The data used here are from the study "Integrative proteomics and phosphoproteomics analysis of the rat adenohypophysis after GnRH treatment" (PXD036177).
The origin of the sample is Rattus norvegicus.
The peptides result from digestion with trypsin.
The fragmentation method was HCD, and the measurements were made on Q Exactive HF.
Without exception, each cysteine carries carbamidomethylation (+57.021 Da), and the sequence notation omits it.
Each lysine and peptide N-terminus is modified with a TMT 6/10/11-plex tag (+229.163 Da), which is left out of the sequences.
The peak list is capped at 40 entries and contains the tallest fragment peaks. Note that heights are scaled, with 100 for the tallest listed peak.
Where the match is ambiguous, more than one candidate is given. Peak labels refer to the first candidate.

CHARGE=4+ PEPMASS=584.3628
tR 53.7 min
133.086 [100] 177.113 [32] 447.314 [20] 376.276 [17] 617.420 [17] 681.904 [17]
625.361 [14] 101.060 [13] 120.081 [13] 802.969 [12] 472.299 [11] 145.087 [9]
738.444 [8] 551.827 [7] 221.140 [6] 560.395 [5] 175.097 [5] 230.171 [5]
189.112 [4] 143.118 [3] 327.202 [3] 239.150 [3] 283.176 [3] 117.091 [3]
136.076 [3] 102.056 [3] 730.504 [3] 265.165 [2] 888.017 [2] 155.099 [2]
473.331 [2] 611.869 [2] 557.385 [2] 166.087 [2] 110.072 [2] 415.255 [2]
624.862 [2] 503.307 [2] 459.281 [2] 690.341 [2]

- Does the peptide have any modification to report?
  No, none.

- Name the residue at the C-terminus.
  K = lysine.

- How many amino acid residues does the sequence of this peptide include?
  14 residues in total.

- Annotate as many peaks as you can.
  376.276: y1, 447.314: y2, 560.395: y3, 617.420: y4, 730.504: y5, 551.827: b5++, 625.361: b6++, 681.904: b7++, 738.444: b8++, 802.969: b9++, 888.017: b11++, 102.056: E immonium, 120.081: F immonium, 230.171: cleaved tag

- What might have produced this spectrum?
  - KNICQFLIEIGLAK (99%)

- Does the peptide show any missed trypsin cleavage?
  Missed sites: 1, after K1.